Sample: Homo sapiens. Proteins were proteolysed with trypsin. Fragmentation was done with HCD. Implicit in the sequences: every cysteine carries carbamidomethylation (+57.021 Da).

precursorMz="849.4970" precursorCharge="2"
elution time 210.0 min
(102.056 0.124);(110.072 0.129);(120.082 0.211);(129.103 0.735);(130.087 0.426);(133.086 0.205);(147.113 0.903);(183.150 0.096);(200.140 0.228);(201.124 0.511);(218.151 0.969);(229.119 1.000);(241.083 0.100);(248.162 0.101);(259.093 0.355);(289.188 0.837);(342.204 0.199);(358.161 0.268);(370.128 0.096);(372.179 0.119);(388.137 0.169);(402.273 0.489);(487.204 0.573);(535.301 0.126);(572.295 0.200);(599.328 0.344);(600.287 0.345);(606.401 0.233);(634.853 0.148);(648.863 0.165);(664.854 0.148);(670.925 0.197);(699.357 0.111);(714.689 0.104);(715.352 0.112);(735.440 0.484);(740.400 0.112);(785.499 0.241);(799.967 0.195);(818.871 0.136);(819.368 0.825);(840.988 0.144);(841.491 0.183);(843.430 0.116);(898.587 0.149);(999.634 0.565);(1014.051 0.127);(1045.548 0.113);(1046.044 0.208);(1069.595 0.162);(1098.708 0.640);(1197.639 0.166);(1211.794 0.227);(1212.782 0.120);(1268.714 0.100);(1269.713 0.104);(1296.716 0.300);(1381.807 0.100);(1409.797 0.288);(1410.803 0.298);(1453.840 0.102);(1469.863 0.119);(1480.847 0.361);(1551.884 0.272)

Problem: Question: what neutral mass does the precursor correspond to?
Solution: 1696.979 Da, from (m/z − 1.00728) × 2.

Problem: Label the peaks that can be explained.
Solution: 147.113 is y1 +K, 218.151 is y2 +A, 289.188 is y3 +A, 402.273 is y4 +L, 785.499 is y7 +RQV, 898.587 is y8 +L, 999.634 is y9 +T, 1098.708 is y10 +V, 1211.794 is y11 +I, 606.401 is y11(2+), 670.925 is y12(2+) +E, 1469.863 is y13 +E, 735.440 is y13(2+), 799.967 is y14(2+) +E, 229.119 is b2 +VE, 358.161 is b3 +E, 487.204 is b4 +E, 600.287 is b5 +I, 699.357 is b6 +V, 1069.595 is b9 +TLR, 535.301 is b9(2+), 1197.639 is b10 +Q, 599.328 is b10(2+), 1296.716 is b11 +V, 648.863 is b11(2+), 1409.797 is b12 +L, 1480.847 is b13 +A, 1551.884 is b14 +A, 129.103 is y1-H2O, 130.087 is y1-NH3, 200.140 is y2-H2O, 201.124 is a2, 572.295 is a5, 1381.807 is a12, 840.988 is precursor-NH3(2+), 241.083 is int EE-H2O, 259.093 is int EE, 342.204 is int EIV, 370.128 is int EEE-H2O, 372.179 is int EEI, 388.137 is int EEE, 102.056 is imm E, 841.491 is precursor-NH3(2+) M+1, 1410.803 is b12 M+1

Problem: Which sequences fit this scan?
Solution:
1. VEEEIVTLRQVLAAK | 99%